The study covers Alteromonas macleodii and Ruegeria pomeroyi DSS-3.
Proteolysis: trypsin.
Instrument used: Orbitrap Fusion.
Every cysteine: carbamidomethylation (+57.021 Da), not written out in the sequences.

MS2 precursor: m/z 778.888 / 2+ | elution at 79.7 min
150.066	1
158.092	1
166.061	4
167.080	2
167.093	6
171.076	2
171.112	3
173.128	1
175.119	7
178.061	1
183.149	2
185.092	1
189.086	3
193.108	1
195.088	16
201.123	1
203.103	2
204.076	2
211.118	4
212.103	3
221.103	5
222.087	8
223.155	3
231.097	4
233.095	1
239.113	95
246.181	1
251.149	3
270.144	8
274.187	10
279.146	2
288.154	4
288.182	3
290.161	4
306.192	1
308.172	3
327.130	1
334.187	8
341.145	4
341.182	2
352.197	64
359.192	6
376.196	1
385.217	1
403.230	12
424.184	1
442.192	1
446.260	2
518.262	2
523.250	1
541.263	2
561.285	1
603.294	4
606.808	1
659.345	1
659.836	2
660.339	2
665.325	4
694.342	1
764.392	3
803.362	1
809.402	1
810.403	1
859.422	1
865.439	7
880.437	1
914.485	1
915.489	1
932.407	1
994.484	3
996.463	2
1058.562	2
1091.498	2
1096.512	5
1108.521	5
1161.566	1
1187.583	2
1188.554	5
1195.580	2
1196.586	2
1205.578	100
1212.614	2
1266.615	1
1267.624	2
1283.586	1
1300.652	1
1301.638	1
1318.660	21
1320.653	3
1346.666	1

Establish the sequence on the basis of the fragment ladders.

From precursor m/z 778.888 and charge 2+, the neutral mass comes to 1555.761 Da.

The y-ion series, read from the C-terminus, with a start of 19.018 (water plus a proton):
y1 175.119: +156.101 = R
y2 274.187: +99.068 = V
y3 403.230: +129.043 = E
y5 665.325: +262.095 = perhaps D + F, or M + M (order unknown)
y6 764.392: +99.067 = V
y7 865.439: +101.047 = T
y8 994.484: +129.045 = E
y9 1108.521: +114.037 = N
y10 1205.578: +97.057 = P
y11 1318.660: +113.082 = L/I
Final y -> MH+: 238.11 = perhaps H + T (order unknown)

b-ion series, N-terminus onward, starting at 1.007 (a proton):
b2 239.113: +238.106 = perhaps H + T (order unknown)
b3 352.197: +113.084 = L/I
b? 1283.586: +931.389 = a gap of unknown composition
MH+ - H2O - last b ion: 255.17 = perhaps R + V (order unknown)

What the steps support is <gap 238.106>LPNETV<gap 262.095>EVR; they leave the rest open. I and L are not distinguished.

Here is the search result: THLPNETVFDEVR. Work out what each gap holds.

TH accounts for the 238.106 gap (calc. 238.107).
FD accounts for the 262.095 gap (calc. 262.095).
Its calculated mass is 1555.763 Da, and the precursor gives 1555.761.

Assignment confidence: 99%
Annotation:
- 158.092: y1-NH3
- 173.128: internal-TV-CO
- 175.119: y1
- 201.123: internal-TV
- 203.103: internal-ET-CO
- 211.118: a2
- 212.103: internal-PN
- 221.103: b2-H2O
- 223.155: internal-HL-CO
- 231.097: internal-ET
- 239.113: b2
- 251.149: internal-HL
- 274.187: y2
- 334.187: b3-H2O
- 341.145: internal-PNE
- 352.197: b3
- 385.217: y3-H2O
- 403.230: y3
- 442.192: internal-PNET
- 541.263: internal-PNETV
- 603.294: y10++
- 659.836: y11++
- 660.339: y11++ isotope
- 665.325: y5
- 764.392: y6
- 865.439: y7
- 994.484: y8
- 1091.498: y9-NH3
- 1108.521: y9
- 1188.554: y10-NH3
- 1205.578: y10
- 1283.586: b11
- 1300.652: y11-H2O
- 1301.638: y11-NH3
- 1318.660: y11
Probably co-isolated: STVAVTDATFDAEVK (2+, m/z 777.39): b2 189.086, y2 246.181, b3 288.154, b4 359.192, y4 446.260, y5 561.285, y7 809.402, y8 880.437, y10 1096.512, y11 1195.580, y12 1266.615